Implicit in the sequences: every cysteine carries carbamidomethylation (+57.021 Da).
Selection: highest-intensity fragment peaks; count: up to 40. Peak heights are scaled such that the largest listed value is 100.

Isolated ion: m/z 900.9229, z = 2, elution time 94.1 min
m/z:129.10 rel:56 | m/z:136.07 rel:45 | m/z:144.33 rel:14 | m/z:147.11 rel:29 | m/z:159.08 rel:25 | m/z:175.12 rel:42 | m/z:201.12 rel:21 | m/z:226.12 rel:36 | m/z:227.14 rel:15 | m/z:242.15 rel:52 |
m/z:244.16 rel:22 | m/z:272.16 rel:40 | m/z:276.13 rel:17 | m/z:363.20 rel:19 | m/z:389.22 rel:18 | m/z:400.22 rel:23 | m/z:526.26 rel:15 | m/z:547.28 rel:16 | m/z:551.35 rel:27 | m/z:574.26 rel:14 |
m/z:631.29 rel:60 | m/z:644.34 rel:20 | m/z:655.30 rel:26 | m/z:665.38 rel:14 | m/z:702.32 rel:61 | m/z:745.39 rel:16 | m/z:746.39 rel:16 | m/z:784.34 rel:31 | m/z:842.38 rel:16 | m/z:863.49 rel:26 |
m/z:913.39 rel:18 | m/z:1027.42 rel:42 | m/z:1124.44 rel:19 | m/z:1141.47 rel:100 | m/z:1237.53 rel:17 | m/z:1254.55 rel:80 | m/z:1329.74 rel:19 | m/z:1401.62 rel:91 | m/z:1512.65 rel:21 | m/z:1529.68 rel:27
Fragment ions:
175.12,y1 +R
363.20,y3 +TS
526.26,y4 +Y
655.30,y5 +E
784.34,y6 +E
913.39,y7 +E
1027.42,y8 +N
1141.47,y9 +N
1254.55,y10 +L
1401.62,y11 +F
1529.68,y12 +Q
159.08,b2 +SA
272.16,b3 +I
400.22,b4 +Q
547.28,b5 +F
1124.44,y9-NH3
1237.53,y10-NH3
1512.65,y12-NH3
244.16,a3
242.15,internal-IQ
276.13,internal-QF
389.22,internal-IQF
136.07,Imm-Y
Best candidate: SAIQFLNNEEEYTSR
Estimated confidence: 0.99
Cleavages seen: 12 of 14 | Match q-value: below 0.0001 | Organism: Sparus aurata | Measured neutral mass: 1799.831 Da | Order taken from the database: S1-A2, T13-S14

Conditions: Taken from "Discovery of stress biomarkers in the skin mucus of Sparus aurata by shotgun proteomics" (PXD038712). The sample is from Sparus aurata. Conditions of this sample: material: skin mucus; treatment: hypoxia. Proteins were digested with trypsin. Measured on Q Exactive.